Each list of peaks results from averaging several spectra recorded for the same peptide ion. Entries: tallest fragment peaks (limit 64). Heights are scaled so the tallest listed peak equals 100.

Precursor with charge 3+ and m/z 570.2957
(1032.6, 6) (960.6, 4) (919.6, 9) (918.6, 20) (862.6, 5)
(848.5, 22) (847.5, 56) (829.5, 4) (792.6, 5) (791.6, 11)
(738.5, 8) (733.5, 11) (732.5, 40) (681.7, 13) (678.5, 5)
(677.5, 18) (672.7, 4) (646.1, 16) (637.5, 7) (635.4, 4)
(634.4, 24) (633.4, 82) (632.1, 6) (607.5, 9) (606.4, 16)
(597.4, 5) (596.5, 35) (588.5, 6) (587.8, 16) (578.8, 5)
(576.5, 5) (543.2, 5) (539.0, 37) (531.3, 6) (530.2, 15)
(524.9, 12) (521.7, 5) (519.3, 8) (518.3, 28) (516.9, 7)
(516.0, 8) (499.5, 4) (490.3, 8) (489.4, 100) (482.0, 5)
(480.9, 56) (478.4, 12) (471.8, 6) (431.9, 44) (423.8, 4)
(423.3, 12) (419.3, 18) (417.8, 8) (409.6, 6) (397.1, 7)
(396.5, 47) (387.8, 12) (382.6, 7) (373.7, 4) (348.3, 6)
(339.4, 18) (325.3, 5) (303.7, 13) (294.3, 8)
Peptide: HRLAQANADVDVANSK 99%
Modified residues: none; Formula: C70H117N25O25; Monoisotopic mass: 1707.8652 Da; Matched intensity: 74%; Bonds covered: 13 of 15; Protein: Protein lsd90 (lsd90, A9ZLL8); Residues: 262-277
Fragment ions: b2 294.3 | b5^2 303.7 | b6^2 339.4 | y3 348.3 | b7^2 396.5 | y4 419.3 | b8^2 431.9 | b4 478.4 | b9^2 489.4 | y5 518.3 | y5 M+1 519.3 | y15^3 524.9 | b10^2 539.0 | b11^2 596.5 | b5 606.4 | y6 633.4 | y6 M+1 634.4 | b12^2 646.1 | b6 677.5 | b6 M+1 678.5 | b13^2 681.7 | y7 732.5 | y7 M+1 733.5 | b14^2 738.5 | b7 791.6 | b7 M+1 792.6 | y8-18 829.5 | y8 847.5 | y8 M+1 848.5 | b8 862.6 | y9 918.6 | y9 M+1 919.6 | y10 1032.6

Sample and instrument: Taxonomy: Schizosaccharomyces pombe. Fragmentation type: CID. Fragment masses are of low resolution, good to about 0.5 m/z.